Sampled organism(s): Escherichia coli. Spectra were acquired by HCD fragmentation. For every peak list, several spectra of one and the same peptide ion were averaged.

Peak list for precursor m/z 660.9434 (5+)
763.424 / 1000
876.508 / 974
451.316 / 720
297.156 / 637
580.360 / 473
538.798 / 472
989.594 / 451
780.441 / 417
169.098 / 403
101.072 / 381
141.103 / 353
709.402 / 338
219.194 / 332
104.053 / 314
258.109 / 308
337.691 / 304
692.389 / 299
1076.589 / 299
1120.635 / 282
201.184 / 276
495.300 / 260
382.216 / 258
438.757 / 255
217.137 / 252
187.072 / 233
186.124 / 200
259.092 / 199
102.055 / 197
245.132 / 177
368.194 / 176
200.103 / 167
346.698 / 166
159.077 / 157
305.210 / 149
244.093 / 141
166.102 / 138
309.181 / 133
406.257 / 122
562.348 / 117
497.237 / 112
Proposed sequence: (itraq8)-TQTGALIMIFDSADGAADAAPAQAEEK(itraq8)
P(correct): 90%
Other possibilities: none found
Elemental formula: C128[13C]14H230N36[15N]2O49S
Calculated mass: 3299.6805 Da
Intensity explained: 82%
Backbone bonds with an ion: 11 of 26
From protein: Dihydrolipoyllysine-residue acetyltransferase component of pyruvate dehydrogenase complex (aceF, P06959)
Location: 65-91
Order not fixed by the main ion series: Q2-G4, I9-A20, P21-Q23
Fragment annotation: 763.424 [b5], 876.508 [b6], 451.316 [y1], 297.156 [int(PAQ)], 580.360 [y2], 538.798 [y7++], 989.594 [b7], 780.441 [y4], 169.098 [int(AP)], 101.072 [immonium Q], 141.103 [int(AP-CO)], 709.402 [y3], 104.053 [immonium M], 258.109 [int(AAD)], 692.389 [b4], 1076.589 [y7], 1120.635 [b8], 217.137 [int(IM-CO)], 187.072 [int(AD)], 259.092 [int(EE)], 102.055 [immonium E], 245.132 [int(IM)], 368.194 [int(APAQ)], 200.103 [int(AQ)], 159.077 [int(TG)], 305.210 [tag ion], 244.093 [int(ADG)], 406.257 [b1], 562.348 [y2-H2O], 497.237 [int(PAQAE)]